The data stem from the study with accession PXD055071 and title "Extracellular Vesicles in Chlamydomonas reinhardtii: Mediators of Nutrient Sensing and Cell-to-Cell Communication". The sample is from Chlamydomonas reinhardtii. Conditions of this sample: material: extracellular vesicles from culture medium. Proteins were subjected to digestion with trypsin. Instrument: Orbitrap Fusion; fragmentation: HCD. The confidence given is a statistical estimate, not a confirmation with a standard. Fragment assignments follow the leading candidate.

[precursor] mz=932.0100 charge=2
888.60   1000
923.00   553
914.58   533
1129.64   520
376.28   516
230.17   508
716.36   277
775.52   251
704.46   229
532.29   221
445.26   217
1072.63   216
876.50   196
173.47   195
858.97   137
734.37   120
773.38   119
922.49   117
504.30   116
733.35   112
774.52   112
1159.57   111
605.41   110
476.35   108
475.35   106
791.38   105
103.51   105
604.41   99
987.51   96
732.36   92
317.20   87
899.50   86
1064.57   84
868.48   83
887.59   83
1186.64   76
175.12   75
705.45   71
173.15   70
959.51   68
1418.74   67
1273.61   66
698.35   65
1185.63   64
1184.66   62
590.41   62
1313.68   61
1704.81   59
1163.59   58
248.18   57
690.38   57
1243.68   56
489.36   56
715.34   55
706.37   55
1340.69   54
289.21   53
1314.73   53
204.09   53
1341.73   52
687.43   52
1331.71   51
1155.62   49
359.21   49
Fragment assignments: {"376.28": "y_1", "489.36": "y_2", "590.41": "y_3", "704.46": "y_4", "876.50": "y_6", "1072.63": "y_8", "1129.64": "y_9", "1331.71": "y_10", "1418.74": "y_11", "317.20": "b_1", "445.26": "b_2", "532.29": "b_3", "734.37": "b_4", "791.38": "b_5", "987.51": "b_7", "1159.57": "b_9", "1273.61": "b_10", "687.43": "y_4-NH3", "716.36": "b_4-H2O", "773.38": "b_5-H2O", "289.21": "a_1", "504.30": "a_3", "959.51": "a_7", "923.00": "precursor-H2O++", "230.17": "tag ion"}
Interpretation: (tmt)-SQSW(ox)GPVGDNTLK(tmt) (fairly confident)
Calculated monoisotopic mass: 1861.9940 Da
Backbone bonds with an ion: 10 of 12
Observed mass: 1862.005 Da
Residues the ladder does not order: P6-V7, G8-D9